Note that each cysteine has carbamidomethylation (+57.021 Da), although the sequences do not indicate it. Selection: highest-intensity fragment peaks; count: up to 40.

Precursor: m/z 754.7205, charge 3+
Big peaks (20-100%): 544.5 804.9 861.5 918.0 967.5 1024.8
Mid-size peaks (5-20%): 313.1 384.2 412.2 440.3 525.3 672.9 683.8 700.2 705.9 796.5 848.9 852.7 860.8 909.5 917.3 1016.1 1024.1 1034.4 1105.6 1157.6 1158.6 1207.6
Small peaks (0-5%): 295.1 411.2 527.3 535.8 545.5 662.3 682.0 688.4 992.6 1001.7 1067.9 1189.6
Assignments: 544.5 is y9++, 804.9 is y13++, 917.3 is y15++ +LL, 967.5 is y16++ +V, 1024.1 is y17++ +N, 313.1 is b3-NH3+, 411.2 is b4-H2O+, 412.2 is b4-NH3+, 525.3 is b5-NH3+, 1157.6 is b10-H2O+, 860.8 is y14++ or y7+, 1158.6 is b10-H2O+ isotope
First choice: QSNVLLNQYDARVRTLENE
Chance of being right: 99%
Chemical formula: C95H156N30O34; Calculated mass: 2261.1400 Da; Mass error: -0.2 ppm; Matched intensity: 39%; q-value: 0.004; Species: Schizosaccharomyces pombe; Measured neutral mass: 2261.140 Da

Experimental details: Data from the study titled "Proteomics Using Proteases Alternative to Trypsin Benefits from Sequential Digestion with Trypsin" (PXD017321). Sample from Schizosaccharomyces pombe OY26. Conditions of this sample: strain: oy26; material: whole cell lysate; extract: in-gel digest with GluC. Digestion protease: Glu-C. Run on LTQ Orbitrap Elite, fragmented with CID. MS2 resolution: low (0.5 m/z tolerance).